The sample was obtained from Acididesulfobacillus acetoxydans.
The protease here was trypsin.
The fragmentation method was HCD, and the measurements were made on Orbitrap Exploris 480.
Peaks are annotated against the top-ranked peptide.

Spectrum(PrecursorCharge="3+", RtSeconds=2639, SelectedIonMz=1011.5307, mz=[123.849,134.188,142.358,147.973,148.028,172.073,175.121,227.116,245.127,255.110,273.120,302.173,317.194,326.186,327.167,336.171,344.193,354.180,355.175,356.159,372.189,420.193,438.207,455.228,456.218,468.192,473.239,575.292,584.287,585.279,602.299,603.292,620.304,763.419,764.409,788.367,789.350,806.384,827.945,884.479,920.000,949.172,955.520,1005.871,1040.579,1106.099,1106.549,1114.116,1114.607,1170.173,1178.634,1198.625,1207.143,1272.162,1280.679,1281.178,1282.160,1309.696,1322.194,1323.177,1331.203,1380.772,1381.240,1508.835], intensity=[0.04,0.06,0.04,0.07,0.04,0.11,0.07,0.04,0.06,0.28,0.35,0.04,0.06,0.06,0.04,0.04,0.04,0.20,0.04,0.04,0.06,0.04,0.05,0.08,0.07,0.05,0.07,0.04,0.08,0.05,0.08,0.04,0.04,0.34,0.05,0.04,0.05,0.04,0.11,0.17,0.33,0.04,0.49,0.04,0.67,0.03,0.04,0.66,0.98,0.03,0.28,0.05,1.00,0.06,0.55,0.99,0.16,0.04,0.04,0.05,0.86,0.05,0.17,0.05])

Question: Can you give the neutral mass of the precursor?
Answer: 3031.570 Da, found by subtracting 1.00728 from the m/z and multiplying the difference by 3.

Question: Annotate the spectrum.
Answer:
175.121	y1 +R
317.194	y3 +AA
344.193	y6(2+) +QIE
763.419	y13(2+)
827.945	y14(2+) +E
884.479	y15(2+) +L
920.000	y16(2+) +A
955.520	y17(2+) +A
1040.579	y19(2+) +GL
1114.116	y20(2+) +F
1178.634	y21(2+) +E
1207.143	y22(2+) +G
1280.679	y23(2+) +F
1331.203	y24(2+) +T
172.073	b2 +GN
273.120	b3 +T
372.189	b4 +V
473.239	b5 +T
620.304	b6 +F
806.384	b8 +GE
1508.835	y13-17
1198.625	y22-17(2+)
1272.162	y23-17(2+)
1322.194	y24-18(2+)
255.110	b3-18
354.180	b4-18
455.228	b5-18
456.218	b5-17
602.299	b6-18
603.292	b6-17
788.367	b8-18
789.350	b8-17
245.127	a3
1005.871	precursor-17(3+)
302.173	TVT internal
1281.178	y23(2+) 13C

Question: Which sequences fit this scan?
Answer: {"GNTVTFGEFGLAALEPAWITNRQIEAAR": "confident, 99%"}

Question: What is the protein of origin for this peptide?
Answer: Large ribosomal subunit protein uL16 (rplP, A0A8S0W1Z0), residues 24 to 51.

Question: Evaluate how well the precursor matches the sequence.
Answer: Calculated m/z 1011.5245 implies an error of +6.2 ppm.